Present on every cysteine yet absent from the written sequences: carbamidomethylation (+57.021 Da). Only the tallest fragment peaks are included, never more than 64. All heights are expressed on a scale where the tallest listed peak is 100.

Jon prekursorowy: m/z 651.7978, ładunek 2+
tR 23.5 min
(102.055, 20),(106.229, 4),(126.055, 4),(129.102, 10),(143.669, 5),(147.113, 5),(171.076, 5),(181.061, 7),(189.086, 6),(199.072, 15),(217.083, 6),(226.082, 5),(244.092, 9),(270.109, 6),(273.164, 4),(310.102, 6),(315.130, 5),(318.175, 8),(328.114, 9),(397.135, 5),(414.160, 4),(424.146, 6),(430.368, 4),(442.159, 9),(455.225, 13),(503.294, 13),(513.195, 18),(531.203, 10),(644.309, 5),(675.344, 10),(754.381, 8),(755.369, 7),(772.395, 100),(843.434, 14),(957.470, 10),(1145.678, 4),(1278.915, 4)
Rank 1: ESENAPGDGKGNK (0.99)
PTMs: none
Formula: C51H83N17O23
Share of listed intensity explained: 83%
Cleavages seen: 8 of 12
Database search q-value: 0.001
From protein: E3 ubiquitin-protein ligase RBBP6 (RBBP6, Q7Z6E9)
Residues: 920-932
Protein's organism: Homo sapiens
Neutral mass: 1301.581 Da
Annotation: y1+ +K = 147.113; y3+ +GN = 318.175; y5+ +GK = 503.294; y7+ +GD = 675.344; y8+ +P = 772.395; y9+ +A = 843.434; y10+ +N = 957.470; b2+ +ES = 217.083; b5+ +ENA = 531.203; y1-H2O+ = 129.102; y8-H2O+ = 754.381; y8-NH3+ = 755.369; b2-H2O+ = 199.072; b3-H2O+ = 328.114; b4-H2O+ = 442.159; b5-H2O+ = 513.195; a1+ = 102.055; a2+ = 189.086; internal-EN-H2O = 226.082; internal-EN = 244.092; internal-PGD = 270.109; internal-ENA = 315.130; internal-PGDGK = 455.225

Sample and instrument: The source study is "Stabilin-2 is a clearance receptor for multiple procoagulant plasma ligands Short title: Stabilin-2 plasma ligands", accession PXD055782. The sample under study is from Homo sapiens. The sample: material: cultured cells incubated with human plasma; treatment: human plasma and biotin (TurboID proximity labeling); extract: streptavidin pull-down of biotinylated proteins. Enzyme used for proteolysis: trypsin. For these measurements the instrument was Q Exactive and fragmentation was done by HCD.